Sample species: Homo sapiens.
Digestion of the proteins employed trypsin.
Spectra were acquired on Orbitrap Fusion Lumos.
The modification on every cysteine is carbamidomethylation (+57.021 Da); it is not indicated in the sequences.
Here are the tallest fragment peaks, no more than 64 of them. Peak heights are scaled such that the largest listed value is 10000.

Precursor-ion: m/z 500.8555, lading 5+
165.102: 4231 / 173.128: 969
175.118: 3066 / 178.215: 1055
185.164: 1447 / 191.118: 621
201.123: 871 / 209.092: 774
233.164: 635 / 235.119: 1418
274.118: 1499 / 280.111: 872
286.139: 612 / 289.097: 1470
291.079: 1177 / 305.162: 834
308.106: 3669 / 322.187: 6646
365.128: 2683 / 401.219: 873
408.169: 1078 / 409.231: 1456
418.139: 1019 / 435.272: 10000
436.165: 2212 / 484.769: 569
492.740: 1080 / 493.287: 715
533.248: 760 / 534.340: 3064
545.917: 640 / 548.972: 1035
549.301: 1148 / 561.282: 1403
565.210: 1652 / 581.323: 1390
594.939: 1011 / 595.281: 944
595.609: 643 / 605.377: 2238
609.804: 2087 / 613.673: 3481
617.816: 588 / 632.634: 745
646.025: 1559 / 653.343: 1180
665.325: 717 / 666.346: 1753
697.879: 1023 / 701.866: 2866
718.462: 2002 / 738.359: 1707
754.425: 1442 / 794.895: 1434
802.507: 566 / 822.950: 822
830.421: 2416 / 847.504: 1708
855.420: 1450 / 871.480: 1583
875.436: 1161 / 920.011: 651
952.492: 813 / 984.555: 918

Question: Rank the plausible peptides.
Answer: FCGAEPPPHLVSSHHELAVLFR
Certainty: almost certain

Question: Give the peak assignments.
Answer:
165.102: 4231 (?) / 173.128: 969 (?)
175.118: 3066 (y(1)) / 178.215: 1055 (?)
185.164: 1447 (?) / 191.118: 621 (?)
201.123: 871 (?) / 209.092: 774 (?)
233.164: 635 (?) / 235.119: 1418 (PH internal)
274.118: 1499 (?) / 280.111: 872 (a(2))
286.139: 612 (?) / 289.097: 1470 (CGA internal)
291.079: 1177 (?) / 305.162: 834 (y(2)-NH3)
308.106: 3669 (b(2)) / 322.187: 6646 (y(2))
365.128: 2683 (b(3)) / 401.219: 873 (?)
408.169: 1078 (a(4)) / 409.231: 1456 (?)
418.139: 1019 (CGAE internal) / 435.272: 10000 (y(3))
436.165: 2212 (b(4)) / 484.769: 569 (?)
492.740: 1080 (?) / 493.287: 715 (?)
533.248: 760 (?) / 534.340: 3064 (y(4))
545.917: 640 (?) / 548.972: 1035 (y(14)+++)
549.301: 1148 (y(14)+++ isotope) / 561.282: 1403 (?)
565.210: 1652 (b(5)) / 581.323: 1390 (y(15)+++)
594.939: 1011 (b(16)+++) / 595.281: 944 (?)
595.609: 643 (?) / 605.377: 2238 (y(5))
609.804: 2087 (?) / 613.673: 3481 (y(16)+++)
617.816: 588 (?) / 632.634: 745 (b(17)+++)
646.025: 1559 (y(17)+++) / 653.343: 1180 (?)
665.325: 717 (?) / 666.346: 1753 (?)
697.879: 1023 (y(12)++) / 701.866: 2866 (?)
718.462: 2002 (y(6)) / 738.359: 1707 (?)
754.425: 1442 (y(13)++) / 794.895: 1434 (?)
802.507: 566 (?) / 822.950: 822 (y(14)++)
830.421: 2416 (?) / 847.504: 1708 (y(7))
855.420: 1450 (?) / 871.480: 1583 (y(15)++)
875.436: 1161 (?) / 920.011: 651 (y(16)++)
952.492: 813 (?) / 984.555: 918 (y(8))

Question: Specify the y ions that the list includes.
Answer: y1, y2, y3, y4, y5, y6, y7, y8, y12, y13, y14, y15, y16 and y17.

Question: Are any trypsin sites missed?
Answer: None.